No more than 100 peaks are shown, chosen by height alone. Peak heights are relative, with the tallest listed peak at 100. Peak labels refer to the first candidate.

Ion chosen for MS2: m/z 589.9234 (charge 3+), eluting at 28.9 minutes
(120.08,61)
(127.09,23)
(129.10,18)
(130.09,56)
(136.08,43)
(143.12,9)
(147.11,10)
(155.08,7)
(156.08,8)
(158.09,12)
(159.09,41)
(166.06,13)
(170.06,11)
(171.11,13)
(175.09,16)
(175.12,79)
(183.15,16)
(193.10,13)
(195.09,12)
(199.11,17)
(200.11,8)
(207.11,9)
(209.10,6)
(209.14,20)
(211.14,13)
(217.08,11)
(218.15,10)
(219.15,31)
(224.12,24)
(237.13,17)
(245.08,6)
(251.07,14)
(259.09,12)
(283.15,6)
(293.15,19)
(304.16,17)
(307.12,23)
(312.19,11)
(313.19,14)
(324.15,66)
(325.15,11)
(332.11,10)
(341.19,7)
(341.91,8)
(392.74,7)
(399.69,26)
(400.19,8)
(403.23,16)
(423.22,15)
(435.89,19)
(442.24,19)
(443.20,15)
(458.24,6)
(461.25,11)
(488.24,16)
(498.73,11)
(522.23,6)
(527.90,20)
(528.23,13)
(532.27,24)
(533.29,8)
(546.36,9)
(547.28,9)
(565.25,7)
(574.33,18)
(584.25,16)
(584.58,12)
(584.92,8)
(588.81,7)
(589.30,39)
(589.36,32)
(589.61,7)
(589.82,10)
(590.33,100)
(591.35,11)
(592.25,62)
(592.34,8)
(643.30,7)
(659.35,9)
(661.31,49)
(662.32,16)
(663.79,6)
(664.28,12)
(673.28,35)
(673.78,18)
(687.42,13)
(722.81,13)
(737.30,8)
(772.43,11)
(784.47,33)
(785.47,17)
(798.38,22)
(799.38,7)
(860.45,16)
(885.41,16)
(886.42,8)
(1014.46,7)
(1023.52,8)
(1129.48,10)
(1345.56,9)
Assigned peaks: 175.12 y1 +R, 304.16 y2 +E, 403.23 y3 +V, 532.27 y4 +E, 661.31 y5 +E, 798.38 y6 +H, 399.69 y6(2+), 885.41 y7 +S, 443.20 y7(2+), 1014.46 y8 +E, 1129.48 y9 +D, 565.25 y9(2+), 1345.56 y11 +SE, 673.28 y11(2+), 722.81 y12(2+) +V, 527.90 y13(3+) +H, 324.15 b2 +WH, 423.22 b3 +V, 158.09 y1-NH3, 643.30 y5-H2O, 498.73 y8-H2O(2+), 664.28 y11-H2O(2+), 584.25 parent-NH3(3+), 332.11 int(SED), 159.09 immonium W, 325.15 b2 isotope, 400.19 y6(2+) isotope, 528.23 y13(3+) isotope, 584.58 parent-NH3(3+) isotope, 584.92 parent-NH3(3+) 2nd isotope, 662.32 y5 isotope, 673.78 y11(2+) isotope, 799.38 y6 isotope
Candidate peptides:
#1 WHVSEDESHEEVER | high
Modified residues: none | Theoretical neutral mass: 1766.7496 Da | Precursor error: -0.7 ppm | Share of listed intensity explained: 36% | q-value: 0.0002 | From protein: Actin (PTSG_10692, F2UQ39) | Location: 65-78 | Neutral mass: 1766.748 Da

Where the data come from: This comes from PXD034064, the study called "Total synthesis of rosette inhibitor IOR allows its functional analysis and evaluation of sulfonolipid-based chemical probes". The proteins underwent trypsin digestion.